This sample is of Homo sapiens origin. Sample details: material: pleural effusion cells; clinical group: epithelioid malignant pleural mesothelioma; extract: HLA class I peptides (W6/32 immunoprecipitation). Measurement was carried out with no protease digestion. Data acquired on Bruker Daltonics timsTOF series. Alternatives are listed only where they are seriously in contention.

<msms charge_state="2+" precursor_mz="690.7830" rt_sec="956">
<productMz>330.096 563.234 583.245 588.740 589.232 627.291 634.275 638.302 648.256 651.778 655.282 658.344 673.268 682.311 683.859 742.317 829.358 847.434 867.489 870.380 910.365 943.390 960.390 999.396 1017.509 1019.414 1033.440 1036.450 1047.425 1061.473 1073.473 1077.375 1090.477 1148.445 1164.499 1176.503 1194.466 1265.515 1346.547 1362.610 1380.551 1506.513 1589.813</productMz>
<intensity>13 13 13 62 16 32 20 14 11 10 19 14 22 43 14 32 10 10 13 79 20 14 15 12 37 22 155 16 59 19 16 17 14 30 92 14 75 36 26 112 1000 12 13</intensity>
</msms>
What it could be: {"DTMYQDRHEW": "high"}
Modifications: none; Precursor mass error: -3.6 ppm; From protein: Caspase recruitment domain-containing protein 11 (CARD11, Q9BXL7); Protein positions: 805-814
Assigned peaks: {"627.291": "y4+", "742.317": "y5+", "870.380": "y6+", "1033.440": "y7+", "1164.499": "y8+", "1265.515": "y9+", "910.365": "b7+", "1047.425": "b8+", "1176.503": "b9+", "588.740": "b9++", "1380.551": "p+", "589.232": "b9++ iso1"}